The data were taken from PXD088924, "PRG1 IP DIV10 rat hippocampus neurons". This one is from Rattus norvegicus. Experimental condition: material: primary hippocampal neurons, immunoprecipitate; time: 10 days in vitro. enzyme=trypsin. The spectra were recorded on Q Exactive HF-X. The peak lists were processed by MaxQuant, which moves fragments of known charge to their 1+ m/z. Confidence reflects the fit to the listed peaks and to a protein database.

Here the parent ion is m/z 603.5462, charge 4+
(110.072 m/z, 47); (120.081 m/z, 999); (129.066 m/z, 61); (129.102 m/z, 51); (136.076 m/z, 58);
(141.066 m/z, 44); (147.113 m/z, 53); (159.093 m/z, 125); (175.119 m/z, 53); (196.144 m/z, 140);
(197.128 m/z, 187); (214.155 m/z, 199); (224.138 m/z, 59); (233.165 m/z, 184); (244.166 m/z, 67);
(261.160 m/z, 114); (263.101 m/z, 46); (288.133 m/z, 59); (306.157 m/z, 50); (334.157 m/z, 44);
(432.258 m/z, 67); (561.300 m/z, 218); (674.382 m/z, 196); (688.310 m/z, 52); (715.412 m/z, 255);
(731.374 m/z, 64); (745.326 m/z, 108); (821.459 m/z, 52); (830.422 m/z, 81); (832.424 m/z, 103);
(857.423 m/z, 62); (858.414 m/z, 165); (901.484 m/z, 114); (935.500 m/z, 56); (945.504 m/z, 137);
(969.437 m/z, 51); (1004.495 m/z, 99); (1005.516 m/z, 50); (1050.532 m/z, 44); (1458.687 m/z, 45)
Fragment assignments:
147.113: y1
432.258: y3
561.300: y4
674.382: y5
821.459: y6
935.500: y7
1050.532: y8
129.102: y1-H2O
224.138: b2-H2O
969.437: b9-NH3
1458.687: b13-H2O
214.155: a2
233.165: internal IF-CO
261.160: internal IF
688.310: internal PFRGDD
120.081: immonium F
Peptide: QLPFRGDDGIFDDNFIEERK
Assignment confidence: very likely
Next best: n/a
Molecular formula: C107H159N29O35 | Error: +0.1 ppm | Matched intensity: 52% | Bond coverage: 7 of 19 | From protein: Sorting nexin-3 (Snx3, Q5U211) | Taxon: Rattus norvegicus | Observed mass: 2410.156 Da